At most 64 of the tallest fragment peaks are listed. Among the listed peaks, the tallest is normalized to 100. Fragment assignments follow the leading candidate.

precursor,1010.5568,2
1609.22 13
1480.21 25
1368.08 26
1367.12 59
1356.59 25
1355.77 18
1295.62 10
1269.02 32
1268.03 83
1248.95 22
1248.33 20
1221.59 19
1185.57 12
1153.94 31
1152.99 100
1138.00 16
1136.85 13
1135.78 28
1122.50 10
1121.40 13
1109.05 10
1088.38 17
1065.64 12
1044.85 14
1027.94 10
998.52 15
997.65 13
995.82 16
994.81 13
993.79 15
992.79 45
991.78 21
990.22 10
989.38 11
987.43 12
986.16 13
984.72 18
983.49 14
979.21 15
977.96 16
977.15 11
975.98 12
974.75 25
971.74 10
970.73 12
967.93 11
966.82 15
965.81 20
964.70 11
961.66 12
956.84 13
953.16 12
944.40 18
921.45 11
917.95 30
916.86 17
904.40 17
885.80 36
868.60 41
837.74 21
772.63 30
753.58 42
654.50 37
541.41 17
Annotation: {"1152.99": "y11", "1268.03": "y12", "1367.12": "y13", "753.58": "b7", "868.60": "b8", "654.50": "b6", "885.80": "y8", "1269.02": "y12 isotope", "1153.94": "y11 isotope", "772.63": "y7", "1135.78": "b11", "1368.08": "y13 isotope", "1480.21": "y14", "1248.95": "b12", "965.81": "b9", "984.72": "y9", "541.41": "b5", "966.82": "b9 isotope", "1609.22": "y15", "1136.85": "b11 isotope"}
Rank 1: DPQAEIVDPAVLGTLNVLR - 99%
Calculated monoisotopic mass: 2019.1001 Da
Precursor mass error: -0.5 ppm
Matched intensity: 50%
Cleavages seen: 9 of 18
Measured neutral mass: 2019.099 Da

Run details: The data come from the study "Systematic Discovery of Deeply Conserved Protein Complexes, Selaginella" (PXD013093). The sample originates from Selaginella moellendorffii. The sample: run type: fraction series; material: green tissue; extract: native protein extract, size exclusion chromatography; fraction: SEC fraction 26. The protease used was trypsin. Mass spectrometer: Orbitrap Fusion Lumos. The fragment scans are low resolution (about ±0.5 m/z).